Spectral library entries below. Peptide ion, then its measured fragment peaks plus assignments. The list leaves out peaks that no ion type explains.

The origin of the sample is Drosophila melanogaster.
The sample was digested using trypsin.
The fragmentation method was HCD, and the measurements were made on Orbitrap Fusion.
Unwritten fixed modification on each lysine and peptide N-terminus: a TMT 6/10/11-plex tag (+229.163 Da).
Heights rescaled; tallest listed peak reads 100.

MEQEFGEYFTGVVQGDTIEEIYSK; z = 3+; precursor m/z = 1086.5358
120.081 31 imm(F)
136.076 45 imm(Y)
187.071 9 internal-GE
230.170 57 intact tag
376.275 72 y_1
463.307 55 y_2
490.253 15 b_2
618.312 17 b_3
626.371 71 y_3
739.455 28 y_4
747.354 51 b_4
868.498 21 y_5
894.423 35 b_5
951.444 25 b_6
997.540 33 y_6
1052.491 14 a_7
1080.486 100 b_7
1110.624 9 y_7
1243.550 39 b_8
1383.719 11 y_10
1384.723 13 y_10 13C
1390.619 10 b_9
1391.621 11 b_9 13C
Estimated confidence: very high, 99%

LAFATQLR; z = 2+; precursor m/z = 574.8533
120.081 8 imm(F)
158.093 22 y_1-NH3
175.119 74 y_1
230.114 10 internal-TQ
230.170 100 intact tag
271.177 20 y_2-NH3
288.203 9 y_2
315.259 34 a_1
343.254 44 b_1
386.297 7 a_2
399.235 6 y_3-NH3
414.292 43 b_2
517.310 8 y_4
533.366 8 a_3
561.360 53 b_3
565.849 8 prec-H2O^2+
588.347 16 y_5
632.398 63 b_4
715.435 20 b_5-H2O
733.445 37 b_5
735.416 28 y_6
806.453 75 y_7
833.510 10 a_6
843.494 12 b_6-H2O
861.505 36 b_6
Estimated confidence: very high, 99%

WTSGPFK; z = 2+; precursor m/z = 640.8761
230.170 100 intact tag
376.276 31 y_1
388.255 17 a_1
416.250 29 b_1
489.303 4 a_2
517.298 17 b_2
523.345 3 y_2
604.330 13 b_3
620.398 22 y_3
631.871 5 prec-H2O^2+
661.352 14 b_4
677.419 26 y_4
764.452 28 y_5
865.500 38 y_6
877.479 6 a_6
905.474 6 b_6
Estimated confidence: very high, 99%

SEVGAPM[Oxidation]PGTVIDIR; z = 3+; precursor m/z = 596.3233
175.119 14 y_1
217.101 3 internal-PM[Oxidation]-CO
230.170 15 intact tag
238.119 3 internal-PGT-H2O
245.095 22 internal-PM[Oxidation]
256.129 4 internal-PGT
271.176 3 y_2-NH3
288.203 70 y_2
317.202 4 b_1
355.197 4 internal-PGTV
403.230 3 y_3
418.250 3 a_2
446.245 17 b_2
516.314 4 y_4
517.318 5 a_3
545.313 12 b_3
583.308 5 internal-PGTVID
602.335 69 b_4
615.383 5 y_5
645.377 30 a_5
655.362 3 b_5-H2O
673.372 100 b_5
716.430 6 y_6
770.424 3 b_6
773.452 11 y_7
852.494 10 y_8-H2O
853.464 4 b_7-CH4SO
870.505 74 y_8
917.461 5 b_7
953.542 3 y_9-CH4SO
Estimated confidence: very high, 99%